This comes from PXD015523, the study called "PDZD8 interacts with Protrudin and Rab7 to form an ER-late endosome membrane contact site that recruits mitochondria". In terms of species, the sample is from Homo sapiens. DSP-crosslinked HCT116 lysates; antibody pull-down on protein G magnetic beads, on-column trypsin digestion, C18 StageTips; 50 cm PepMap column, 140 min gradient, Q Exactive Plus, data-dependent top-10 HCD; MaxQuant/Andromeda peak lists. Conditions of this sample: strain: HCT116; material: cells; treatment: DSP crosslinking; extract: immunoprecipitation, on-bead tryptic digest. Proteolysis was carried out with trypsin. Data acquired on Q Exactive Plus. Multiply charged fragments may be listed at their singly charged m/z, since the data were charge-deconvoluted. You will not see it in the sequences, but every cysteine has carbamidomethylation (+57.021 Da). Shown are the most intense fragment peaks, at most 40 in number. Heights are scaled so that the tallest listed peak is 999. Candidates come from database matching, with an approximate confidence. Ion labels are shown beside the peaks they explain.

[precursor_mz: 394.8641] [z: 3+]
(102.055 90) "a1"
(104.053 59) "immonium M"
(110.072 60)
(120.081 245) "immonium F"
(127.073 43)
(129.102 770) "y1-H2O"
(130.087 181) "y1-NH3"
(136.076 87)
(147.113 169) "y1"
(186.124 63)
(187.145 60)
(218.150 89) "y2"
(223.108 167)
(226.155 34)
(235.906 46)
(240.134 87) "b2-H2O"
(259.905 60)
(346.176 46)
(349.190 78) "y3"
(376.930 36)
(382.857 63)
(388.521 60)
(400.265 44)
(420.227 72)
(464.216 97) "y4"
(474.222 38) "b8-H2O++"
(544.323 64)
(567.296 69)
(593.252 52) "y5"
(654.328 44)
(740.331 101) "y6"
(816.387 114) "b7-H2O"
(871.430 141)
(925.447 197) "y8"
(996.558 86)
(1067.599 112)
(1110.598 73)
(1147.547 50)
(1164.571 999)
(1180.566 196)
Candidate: EKGKFEDMAK
Confidence: 99%
Molecular formula: C51H83N13O17S
Precursor mass error: -3.9 ppm
Explained intensity: 46%
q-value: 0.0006
Observed mass: 1181.570 Da